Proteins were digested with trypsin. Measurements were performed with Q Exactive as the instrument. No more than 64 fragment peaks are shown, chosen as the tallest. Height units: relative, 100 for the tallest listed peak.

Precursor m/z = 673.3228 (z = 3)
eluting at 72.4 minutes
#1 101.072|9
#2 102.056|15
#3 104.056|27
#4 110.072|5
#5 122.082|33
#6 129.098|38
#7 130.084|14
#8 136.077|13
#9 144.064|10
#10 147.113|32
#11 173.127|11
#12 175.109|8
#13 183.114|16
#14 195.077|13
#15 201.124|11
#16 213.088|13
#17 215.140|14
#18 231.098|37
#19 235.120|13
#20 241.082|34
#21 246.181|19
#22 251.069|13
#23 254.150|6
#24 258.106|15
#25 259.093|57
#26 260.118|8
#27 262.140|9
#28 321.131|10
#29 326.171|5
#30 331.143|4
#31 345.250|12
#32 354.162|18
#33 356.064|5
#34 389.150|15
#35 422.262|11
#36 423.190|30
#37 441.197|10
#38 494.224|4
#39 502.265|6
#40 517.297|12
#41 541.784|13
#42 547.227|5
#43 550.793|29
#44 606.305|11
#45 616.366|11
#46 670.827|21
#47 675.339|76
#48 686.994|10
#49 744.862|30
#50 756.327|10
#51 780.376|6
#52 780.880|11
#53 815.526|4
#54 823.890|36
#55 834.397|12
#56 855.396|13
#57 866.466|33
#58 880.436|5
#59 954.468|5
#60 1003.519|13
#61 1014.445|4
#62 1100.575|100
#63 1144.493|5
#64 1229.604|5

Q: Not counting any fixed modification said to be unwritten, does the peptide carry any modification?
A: No, none.

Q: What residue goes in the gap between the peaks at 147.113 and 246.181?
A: That is a gap of 99.068, so it matches valine (V) (residue mass 99.068).

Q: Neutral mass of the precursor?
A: Applying (m/z − 1.00728) × 3 yields 2016.947 Da.

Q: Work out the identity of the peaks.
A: {"y1 +K": 147.113, "y2 +V": 246.181, "y3 +V": 345.250, "y3^2": 173.127, "y5 +GD": 517.297, "y6 +V": 616.366, "y8 +SY": 866.466, "y9 +H": 1003.519, "y9^2": 502.265, "y10 +P": 1100.575, "y10^2": 550.793, "y11 +E": 1229.604, "y13^2 +MQ": 744.862, "y14^2 +A": 780.376, "y15^2 +S": 823.890, "y16^2 +L": 880.436, "b2 +EE": 259.093, "y1-NH3": 130.084, "y10-H2O^2": 541.784, "y11-H2O^2": 606.305, "y12-NH3^2": 670.827, "b2-H2O": 241.082, "b3-H2O": 354.162, "b4-H2O": 441.197, "a1": 102.056, "a2": 231.098, "internal LS-H2O": 183.114, "internal LS": 201.124, "internal PH": 235.120, "internal QE": 258.106, "internal AMQ": 331.143, "internal MQE": 389.150, "Imm-Q": 101.072, "Imm-M": 104.056, "Imm-H": 110.072, "Imm-Y": 136.077}

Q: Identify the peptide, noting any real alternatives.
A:
1. EELSAMQEPHSYVGDVVK, 99%

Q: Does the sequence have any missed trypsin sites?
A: Zero missed sites.

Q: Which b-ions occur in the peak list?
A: b2.